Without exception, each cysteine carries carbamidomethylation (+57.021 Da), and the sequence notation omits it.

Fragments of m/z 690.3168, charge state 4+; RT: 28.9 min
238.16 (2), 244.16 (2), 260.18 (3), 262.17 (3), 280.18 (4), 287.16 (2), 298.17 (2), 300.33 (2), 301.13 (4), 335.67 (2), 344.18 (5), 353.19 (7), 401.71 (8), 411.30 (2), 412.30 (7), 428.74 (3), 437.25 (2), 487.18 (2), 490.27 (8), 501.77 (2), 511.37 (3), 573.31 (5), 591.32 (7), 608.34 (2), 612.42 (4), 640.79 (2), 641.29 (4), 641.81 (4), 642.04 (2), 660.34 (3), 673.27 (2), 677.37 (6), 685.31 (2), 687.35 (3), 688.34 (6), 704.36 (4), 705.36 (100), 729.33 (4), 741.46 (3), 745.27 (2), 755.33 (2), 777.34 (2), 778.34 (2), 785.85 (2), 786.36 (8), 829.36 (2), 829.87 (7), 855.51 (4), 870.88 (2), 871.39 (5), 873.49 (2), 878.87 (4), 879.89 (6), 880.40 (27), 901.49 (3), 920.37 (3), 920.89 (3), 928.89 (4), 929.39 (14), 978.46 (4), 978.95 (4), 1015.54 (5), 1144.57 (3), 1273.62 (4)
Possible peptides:
1) R[+6.0201]PTETNPVTSNS[+79.9663]DEECNETVK[+4.0251]EK[+4.0251] | probable
Modified residues: a heavy SILAC label on R1, phosphorylation on S12, a SILAC label on K21 and a SILAC label on K23
Molecular formula: C100[13C]6H167[2H]8N32O49PS
Error: +1.2 ppm
Intensity explained: 79%
Cleavages seen: 17 of 22
Protein: Transcriptional regulator ATRX (ATRX, P46100)
Position in protein: 666-688
Measured neutral mass: 2757.238 Da
Residues whose order the peaks leave open: R1-P2, T3-E4, S10-N11, S12-D13, E22-K23
Ions assigned:
| m/z | ion |
|---|---|
| 280.18 | y2 |
| 412.30 | y3 |
| 511.37 | y4 |
| 612.42 | y5 |
| 741.46 | y6 |
| 855.51 | y7 |
| 1015.54 | y8 |
| 1144.57 | y9 |
| 1273.62 | y10 |
| 778.34 | y12++ |
| 878.87 | y14++ |
| 929.39 | y15++ |
| 685.31 | y17+++ |
| 260.18 | b2 |
| 490.27 | b4 |
| 591.32 | b5 |
| 705.36 | b6 |
| 353.19 | b6++ |
| 401.71 | b7++ |
| 901.49 | b8 |
| 501.77 | b9++ |
| 262.17 | y2-H2O |
| 729.33 | y12-H3PO4++ |
| 786.36 | y13-H3PO4++ |
| 829.87 | y14-H3PO4++ |
| 880.40 | y15-H3PO4++ |
| 920.37 | y15-H2O++ |
| 978.46 | y17-H3PO4++ |
| 573.31 | b5-H2O |
| 287.16 | b5-H2O++ |
| 687.35 | b6-H2O |
| 688.34 | b6-NH3 |
| 344.18 | b6-H2O++ |
| 677.37 | a6 |
| 873.49 | a8 |
| 298.17 | int(PVT) |

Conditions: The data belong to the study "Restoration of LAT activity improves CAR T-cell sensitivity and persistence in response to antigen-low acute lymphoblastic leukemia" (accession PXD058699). Source species: Homo sapiens. Experimental condition: strain: Jurkat (CD22BBz CAR clone) co-incubated with NALM6; material: cells; time: 15 min co-incubation; extract: phosphopeptides (TiO2 and Fe-NTA enrichment); fraction: high pH fraction 6. Proteolysis: trypsin. The instrument was Q Exactive HF-X, and the fragmentation method was HCD.